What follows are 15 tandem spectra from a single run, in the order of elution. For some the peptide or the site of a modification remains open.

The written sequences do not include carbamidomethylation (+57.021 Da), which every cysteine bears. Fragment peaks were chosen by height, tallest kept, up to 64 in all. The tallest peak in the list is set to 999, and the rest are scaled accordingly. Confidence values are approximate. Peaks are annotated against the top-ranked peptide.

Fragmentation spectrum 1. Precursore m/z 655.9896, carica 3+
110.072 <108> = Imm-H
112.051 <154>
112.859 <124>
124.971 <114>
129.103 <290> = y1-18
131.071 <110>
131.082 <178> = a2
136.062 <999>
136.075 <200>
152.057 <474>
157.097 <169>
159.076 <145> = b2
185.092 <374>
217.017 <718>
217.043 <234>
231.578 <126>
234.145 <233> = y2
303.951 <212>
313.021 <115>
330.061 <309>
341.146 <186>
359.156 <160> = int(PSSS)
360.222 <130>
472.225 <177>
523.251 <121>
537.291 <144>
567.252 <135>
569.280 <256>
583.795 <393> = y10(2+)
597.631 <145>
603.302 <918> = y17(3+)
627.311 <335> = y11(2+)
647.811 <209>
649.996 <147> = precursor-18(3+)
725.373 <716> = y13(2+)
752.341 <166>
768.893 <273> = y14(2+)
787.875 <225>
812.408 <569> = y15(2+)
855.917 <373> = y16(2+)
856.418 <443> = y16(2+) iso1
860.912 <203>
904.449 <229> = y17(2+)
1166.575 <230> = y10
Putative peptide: GTPSSSPVSPQESPKHESK, 0.90
Mass error: +1.5 ppm
From protein: Sorbin and SH3 domain-containing protein 1 (Sorbs1, Q62417)
Taxon: Mus musculus

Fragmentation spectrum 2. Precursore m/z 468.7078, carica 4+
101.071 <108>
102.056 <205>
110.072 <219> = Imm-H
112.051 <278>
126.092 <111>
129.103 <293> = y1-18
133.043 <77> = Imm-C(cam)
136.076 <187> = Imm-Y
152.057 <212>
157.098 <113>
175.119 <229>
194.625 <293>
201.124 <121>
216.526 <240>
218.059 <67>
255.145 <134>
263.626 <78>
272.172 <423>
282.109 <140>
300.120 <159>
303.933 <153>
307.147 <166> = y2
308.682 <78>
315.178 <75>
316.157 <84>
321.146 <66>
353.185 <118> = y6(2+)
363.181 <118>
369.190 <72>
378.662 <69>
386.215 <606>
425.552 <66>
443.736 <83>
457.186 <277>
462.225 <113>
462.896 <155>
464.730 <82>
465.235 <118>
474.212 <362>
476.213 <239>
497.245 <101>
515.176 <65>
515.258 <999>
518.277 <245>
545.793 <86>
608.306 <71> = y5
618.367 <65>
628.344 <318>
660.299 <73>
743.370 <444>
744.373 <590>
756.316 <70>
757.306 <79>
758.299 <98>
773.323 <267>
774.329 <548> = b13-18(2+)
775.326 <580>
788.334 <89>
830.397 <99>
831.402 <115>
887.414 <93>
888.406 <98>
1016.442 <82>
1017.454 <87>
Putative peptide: NCNYHHGFHPTTVCK, 0.60
Likely interfering peptide: KGCQPSDIENPR, charge 3, m/z 467.56; its peaks: y1 175.119, y2 272.172, y3 386.215, b4 474.212, y4 515.258, y5 628.344, y6 743.370, b7 773.323, y7 830.397

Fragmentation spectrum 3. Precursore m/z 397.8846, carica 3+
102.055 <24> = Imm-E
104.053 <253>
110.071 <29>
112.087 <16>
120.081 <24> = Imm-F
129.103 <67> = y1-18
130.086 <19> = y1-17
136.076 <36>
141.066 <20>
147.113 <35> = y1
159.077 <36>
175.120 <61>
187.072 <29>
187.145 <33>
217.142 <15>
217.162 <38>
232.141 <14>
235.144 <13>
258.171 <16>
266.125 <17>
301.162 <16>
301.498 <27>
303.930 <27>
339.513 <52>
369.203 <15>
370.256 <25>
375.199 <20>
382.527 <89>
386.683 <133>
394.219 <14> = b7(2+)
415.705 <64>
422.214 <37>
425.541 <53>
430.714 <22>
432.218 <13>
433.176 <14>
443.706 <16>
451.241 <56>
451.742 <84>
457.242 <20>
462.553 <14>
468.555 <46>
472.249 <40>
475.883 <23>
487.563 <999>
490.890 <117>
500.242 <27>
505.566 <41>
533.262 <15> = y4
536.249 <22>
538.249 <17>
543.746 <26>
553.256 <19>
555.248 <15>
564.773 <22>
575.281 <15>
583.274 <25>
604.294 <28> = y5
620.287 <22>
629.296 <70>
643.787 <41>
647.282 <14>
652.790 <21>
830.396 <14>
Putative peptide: IKQFAAQEEK, 0.90
Mass error: +2.0 ppm
From protein: STE20-like serine/threonine-protein kinase (Slk, O54988)
Taxon: Mus musculus

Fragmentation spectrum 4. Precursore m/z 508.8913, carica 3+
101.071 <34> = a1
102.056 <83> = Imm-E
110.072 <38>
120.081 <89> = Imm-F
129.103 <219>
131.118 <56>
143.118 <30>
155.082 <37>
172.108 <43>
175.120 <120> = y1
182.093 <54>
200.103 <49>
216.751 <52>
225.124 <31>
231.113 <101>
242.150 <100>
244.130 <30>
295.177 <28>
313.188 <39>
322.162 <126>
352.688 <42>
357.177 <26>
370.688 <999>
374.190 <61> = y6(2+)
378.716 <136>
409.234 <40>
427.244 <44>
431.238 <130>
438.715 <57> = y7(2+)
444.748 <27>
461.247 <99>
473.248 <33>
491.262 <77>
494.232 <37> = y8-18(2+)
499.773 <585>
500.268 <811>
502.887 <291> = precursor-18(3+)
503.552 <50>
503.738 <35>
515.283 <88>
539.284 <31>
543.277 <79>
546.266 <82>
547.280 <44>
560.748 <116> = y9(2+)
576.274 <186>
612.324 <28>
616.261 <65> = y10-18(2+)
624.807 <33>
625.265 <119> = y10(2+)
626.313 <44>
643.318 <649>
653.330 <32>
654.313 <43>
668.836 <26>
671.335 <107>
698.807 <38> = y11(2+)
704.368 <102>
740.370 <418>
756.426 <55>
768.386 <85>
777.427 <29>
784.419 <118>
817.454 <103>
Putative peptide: QFEDEEGEERTR, 0.90
Mass error: +2.1 ppm
From protein: Apoptotic chromatin condensation inducer in the nucleus (Acin1, Q9JIX8)
Taxon: Mus musculus

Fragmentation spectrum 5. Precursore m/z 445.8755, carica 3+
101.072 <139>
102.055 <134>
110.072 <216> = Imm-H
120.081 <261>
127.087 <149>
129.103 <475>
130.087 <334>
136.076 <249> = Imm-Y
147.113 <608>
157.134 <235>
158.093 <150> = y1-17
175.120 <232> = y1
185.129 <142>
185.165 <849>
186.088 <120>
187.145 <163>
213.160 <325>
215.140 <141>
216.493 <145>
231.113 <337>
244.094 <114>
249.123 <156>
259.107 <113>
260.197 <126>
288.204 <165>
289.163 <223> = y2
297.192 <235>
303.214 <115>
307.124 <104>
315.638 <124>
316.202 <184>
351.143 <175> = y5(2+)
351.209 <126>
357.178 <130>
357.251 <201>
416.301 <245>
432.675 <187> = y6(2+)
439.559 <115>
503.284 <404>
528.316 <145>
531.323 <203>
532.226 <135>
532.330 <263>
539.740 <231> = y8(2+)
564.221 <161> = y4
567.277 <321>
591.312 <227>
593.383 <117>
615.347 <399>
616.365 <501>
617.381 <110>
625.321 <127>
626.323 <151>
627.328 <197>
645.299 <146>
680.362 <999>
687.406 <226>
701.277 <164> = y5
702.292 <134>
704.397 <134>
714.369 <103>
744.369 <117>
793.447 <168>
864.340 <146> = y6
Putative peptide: GSLTLYHCDNR, 0.90
Mass error: +0.7 ppm
From protein: Polypeptide N-acetylgalactosaminyltransferase 5 (Galnt5, Q8C102)
Taxon: Mus musculus

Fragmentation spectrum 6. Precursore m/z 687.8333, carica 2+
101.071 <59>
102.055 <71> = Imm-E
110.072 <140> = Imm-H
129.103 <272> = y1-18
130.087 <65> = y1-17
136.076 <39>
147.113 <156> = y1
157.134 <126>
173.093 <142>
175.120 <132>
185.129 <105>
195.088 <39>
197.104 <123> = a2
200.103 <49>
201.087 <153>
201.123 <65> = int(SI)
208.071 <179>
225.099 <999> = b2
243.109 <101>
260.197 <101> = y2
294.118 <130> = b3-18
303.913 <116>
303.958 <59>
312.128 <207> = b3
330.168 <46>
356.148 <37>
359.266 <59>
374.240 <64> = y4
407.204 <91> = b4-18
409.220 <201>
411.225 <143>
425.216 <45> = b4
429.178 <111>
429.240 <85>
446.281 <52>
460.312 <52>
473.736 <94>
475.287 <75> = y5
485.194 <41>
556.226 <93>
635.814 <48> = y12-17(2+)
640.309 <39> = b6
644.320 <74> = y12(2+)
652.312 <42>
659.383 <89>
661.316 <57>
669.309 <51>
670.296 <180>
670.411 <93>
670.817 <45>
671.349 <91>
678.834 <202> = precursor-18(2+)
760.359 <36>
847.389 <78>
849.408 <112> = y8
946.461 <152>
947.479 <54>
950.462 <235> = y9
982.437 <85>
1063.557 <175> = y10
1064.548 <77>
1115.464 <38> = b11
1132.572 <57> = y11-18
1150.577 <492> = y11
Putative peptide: SHSITNMETGGLK, 0.90
Mass error: -6.4 ppm
From protein: Erbin (Erbin, Q80TH2)
Taxon: Mus musculus

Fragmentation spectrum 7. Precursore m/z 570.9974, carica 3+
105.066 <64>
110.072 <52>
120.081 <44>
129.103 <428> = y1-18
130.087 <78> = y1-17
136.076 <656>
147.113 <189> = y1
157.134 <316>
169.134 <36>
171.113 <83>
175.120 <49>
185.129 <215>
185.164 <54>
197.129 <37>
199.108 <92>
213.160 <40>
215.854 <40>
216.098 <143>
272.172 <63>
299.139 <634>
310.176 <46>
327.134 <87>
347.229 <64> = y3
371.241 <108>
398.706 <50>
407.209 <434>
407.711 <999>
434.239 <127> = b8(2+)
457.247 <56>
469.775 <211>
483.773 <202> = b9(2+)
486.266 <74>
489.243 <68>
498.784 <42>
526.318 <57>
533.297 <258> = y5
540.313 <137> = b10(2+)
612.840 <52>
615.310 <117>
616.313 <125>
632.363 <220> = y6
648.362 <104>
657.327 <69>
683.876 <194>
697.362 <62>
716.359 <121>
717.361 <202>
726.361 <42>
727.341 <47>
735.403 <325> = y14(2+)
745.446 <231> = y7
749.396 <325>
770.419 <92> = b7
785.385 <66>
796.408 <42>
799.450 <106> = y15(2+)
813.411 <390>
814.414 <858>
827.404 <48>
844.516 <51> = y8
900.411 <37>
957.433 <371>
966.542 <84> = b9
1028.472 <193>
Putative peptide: LKGREEGPVLVADTVK, 0.99
Mass error: +1.6 ppm
From protein: Unconventional myosin-Ia (Myo1a, O88329)
Taxon: Mus musculus
Likely interfering peptide: YYPTEDVPR, charge 2, m/z 570.27; its peaks: y1 175.120, y2 272.172, b2 327.134, y3 371.241, y4 486.266, y5 615.310, y6 716.359, y7 813.411

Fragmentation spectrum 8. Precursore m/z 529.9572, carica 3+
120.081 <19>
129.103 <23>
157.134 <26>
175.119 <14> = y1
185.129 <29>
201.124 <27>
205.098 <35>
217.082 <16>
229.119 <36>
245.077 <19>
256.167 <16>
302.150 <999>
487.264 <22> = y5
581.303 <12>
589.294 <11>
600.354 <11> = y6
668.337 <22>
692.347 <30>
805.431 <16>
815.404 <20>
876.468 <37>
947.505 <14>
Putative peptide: LKCDTVVTAISAGPR, 0.60
Likely interfering peptide: LAALSIEESK, charge 2, m/z 530.80; its peaks: b2 185.129, b3 256.167, y6 692.347, y7 805.431, y8 876.468, y9 947.505

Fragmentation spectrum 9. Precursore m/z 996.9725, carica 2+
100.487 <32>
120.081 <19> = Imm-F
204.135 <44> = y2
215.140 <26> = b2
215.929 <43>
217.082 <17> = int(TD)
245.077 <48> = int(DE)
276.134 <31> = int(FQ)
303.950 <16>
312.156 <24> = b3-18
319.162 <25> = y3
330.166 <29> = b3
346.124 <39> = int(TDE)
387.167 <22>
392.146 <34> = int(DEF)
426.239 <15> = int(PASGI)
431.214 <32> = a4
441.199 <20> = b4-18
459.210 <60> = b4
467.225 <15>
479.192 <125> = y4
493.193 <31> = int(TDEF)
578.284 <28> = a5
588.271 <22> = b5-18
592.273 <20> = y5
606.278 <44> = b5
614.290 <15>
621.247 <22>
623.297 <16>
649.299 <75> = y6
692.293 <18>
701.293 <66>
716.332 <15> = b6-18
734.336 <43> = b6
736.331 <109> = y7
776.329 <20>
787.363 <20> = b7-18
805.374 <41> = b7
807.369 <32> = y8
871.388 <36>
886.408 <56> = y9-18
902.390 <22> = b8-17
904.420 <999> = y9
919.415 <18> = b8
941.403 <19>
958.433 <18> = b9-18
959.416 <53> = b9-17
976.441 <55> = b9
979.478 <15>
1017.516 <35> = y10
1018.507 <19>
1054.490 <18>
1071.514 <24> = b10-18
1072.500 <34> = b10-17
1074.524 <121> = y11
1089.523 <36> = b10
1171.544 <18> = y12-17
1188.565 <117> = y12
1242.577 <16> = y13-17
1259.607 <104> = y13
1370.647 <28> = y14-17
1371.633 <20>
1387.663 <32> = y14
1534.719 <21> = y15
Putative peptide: LTDEFQANGIPASGICDGK, 0.99
Mass error: +2.3 ppm
From protein: Unconventional myosin-Ia (Myo1a, O88329)
Taxon: Mus musculus

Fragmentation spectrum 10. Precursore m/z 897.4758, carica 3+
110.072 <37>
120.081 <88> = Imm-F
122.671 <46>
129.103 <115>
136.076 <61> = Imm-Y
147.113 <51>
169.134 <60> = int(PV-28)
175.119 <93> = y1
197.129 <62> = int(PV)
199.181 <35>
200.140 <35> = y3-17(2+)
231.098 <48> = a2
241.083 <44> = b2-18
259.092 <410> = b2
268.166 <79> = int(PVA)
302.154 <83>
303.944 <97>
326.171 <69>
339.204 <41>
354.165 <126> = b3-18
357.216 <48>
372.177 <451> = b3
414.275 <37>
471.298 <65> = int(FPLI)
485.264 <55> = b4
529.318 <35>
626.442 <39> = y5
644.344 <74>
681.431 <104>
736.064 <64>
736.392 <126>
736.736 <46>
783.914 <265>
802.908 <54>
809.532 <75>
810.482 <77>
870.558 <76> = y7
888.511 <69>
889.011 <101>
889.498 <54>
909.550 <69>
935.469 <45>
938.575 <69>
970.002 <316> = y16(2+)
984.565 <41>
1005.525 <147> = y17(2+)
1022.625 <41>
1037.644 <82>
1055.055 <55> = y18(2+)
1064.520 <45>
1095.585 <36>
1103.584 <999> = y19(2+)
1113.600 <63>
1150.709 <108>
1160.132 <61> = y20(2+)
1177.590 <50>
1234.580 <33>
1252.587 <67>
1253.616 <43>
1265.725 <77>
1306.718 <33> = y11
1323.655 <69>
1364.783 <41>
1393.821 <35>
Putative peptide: EEIIPVAPEYDKSGEYPFPLIKR, 0.90
Mass error: +2.0 ppm
From protein: Medium-chain specific acyl-CoA dehydrogenase, mitochondrial (Acadm, P45952)
Taxon: Mus musculus
Likely interfering peptide: KMGLVDQLVEPLGPGIK, charge 2, m/z 897.52; its peaks: y1 147.113, y4 414.275, b5 529.318, b6 644.344, y7 681.431, y10 1022.625, b10 1113.600, y13 1364.783

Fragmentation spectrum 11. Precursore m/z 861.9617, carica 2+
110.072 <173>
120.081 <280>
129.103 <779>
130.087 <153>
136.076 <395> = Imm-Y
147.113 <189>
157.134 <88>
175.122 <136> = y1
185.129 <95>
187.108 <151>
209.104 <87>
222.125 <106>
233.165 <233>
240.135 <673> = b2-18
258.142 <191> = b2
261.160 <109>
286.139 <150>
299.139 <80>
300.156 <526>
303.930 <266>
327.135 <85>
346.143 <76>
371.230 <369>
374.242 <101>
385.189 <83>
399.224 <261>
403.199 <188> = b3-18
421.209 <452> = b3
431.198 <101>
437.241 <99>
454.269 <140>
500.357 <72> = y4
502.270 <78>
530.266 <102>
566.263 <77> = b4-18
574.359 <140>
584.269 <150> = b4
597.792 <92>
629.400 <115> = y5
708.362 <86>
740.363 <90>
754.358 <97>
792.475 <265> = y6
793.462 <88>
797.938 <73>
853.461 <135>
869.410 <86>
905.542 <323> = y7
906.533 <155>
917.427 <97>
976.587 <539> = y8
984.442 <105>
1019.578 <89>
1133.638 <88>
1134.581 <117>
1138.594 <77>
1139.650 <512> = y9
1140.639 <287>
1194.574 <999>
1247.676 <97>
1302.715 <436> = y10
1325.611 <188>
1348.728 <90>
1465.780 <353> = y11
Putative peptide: EKYYYALYELVIR, 0.99
Mass error: +3.5 ppm
From protein: Laminin subunit beta-2 (Lamb2, Q61292)
Taxon: Mus musculus

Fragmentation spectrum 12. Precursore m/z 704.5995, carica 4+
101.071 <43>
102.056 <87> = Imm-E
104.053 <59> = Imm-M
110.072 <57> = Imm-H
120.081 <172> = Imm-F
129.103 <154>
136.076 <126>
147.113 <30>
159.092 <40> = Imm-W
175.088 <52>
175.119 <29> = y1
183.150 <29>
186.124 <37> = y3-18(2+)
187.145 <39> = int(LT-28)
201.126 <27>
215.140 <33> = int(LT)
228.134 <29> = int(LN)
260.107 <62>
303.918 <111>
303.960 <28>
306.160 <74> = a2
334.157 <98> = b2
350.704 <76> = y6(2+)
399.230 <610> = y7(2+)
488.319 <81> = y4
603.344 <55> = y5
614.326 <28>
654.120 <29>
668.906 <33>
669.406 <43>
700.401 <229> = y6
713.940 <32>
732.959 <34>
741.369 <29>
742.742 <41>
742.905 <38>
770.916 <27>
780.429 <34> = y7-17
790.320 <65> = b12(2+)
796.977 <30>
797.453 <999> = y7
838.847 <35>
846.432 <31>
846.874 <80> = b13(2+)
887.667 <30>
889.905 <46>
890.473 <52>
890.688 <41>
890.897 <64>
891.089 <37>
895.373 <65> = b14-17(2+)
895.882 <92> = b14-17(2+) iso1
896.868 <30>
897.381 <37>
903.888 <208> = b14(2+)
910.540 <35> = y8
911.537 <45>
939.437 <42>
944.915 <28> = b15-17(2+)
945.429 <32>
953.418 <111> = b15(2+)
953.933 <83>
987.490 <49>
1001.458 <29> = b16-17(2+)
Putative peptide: FWEEEFHKDMEALNVLPPDVLTR, 0.90
Mass error: +0.1 ppm
From protein: Cysteine--tRNA ligase, cytoplasmic (Cars1, Q9ER72)
Taxon: Mus musculus

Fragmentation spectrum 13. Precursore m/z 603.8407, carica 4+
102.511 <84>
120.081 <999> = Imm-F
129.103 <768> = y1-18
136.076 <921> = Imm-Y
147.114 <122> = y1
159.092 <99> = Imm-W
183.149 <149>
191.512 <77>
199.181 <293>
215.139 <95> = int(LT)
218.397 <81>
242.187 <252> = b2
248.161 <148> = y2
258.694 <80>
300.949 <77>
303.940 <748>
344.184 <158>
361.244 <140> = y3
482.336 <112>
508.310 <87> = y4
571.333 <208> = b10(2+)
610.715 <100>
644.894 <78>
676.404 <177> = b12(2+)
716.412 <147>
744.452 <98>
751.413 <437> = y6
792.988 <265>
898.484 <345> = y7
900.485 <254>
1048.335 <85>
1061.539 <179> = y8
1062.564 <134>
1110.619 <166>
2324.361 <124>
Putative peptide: LKPGLEKDFLPLYFGWFLTK, 0.90
Mass error: +1.8 ppm
From protein: 2',3'-cyclic-nucleotide 3'-phosphodiesterase (Cnp, P16330)
Taxon: Mus musculus

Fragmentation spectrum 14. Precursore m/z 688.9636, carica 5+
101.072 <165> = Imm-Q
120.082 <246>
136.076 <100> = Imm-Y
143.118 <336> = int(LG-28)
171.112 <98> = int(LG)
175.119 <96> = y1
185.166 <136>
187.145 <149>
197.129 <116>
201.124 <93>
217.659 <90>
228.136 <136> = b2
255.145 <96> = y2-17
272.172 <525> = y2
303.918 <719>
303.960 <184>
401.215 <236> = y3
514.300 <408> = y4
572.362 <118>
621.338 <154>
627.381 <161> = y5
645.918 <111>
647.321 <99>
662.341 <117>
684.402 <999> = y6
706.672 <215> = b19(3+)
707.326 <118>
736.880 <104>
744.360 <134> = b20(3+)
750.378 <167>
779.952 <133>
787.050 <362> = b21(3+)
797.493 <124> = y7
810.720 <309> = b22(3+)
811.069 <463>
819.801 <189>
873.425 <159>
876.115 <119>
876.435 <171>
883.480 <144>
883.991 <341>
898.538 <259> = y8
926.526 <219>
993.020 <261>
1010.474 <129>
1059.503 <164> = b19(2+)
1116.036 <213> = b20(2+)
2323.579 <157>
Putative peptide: NIIHSATPMGDEMAHHLYVLQALTLGLLEPR, 0.90
Mass error: +2.1 ppm
From protein: Engulfment and cell motility protein 3 (Elmo3, Q8BYZ7)
Taxon: Mus musculus

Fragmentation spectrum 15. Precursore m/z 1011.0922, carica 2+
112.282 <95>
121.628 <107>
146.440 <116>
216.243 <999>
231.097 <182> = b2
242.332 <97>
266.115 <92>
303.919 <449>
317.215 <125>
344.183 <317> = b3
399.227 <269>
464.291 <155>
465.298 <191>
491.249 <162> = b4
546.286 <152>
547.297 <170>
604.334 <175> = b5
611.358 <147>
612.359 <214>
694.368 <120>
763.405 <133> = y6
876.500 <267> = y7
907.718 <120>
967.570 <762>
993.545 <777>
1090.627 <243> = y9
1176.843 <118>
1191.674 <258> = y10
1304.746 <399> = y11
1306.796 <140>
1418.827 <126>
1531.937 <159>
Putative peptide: TELFLILTTILQNFNLK, 0.99
Mass error: +4.4 ppm
From protein: Cytochrome P450 2C55 (Cyp2c55, Q9D816)
Taxon: Mus musculus

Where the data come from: The sample was prepared from Mus musculus. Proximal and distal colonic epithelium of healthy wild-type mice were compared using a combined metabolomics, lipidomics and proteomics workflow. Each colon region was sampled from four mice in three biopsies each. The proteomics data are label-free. Sample details: genotype: wild type; health: healthy. Protein cleavage by trypsin. Measured on Q Exactive HF-X (HCD).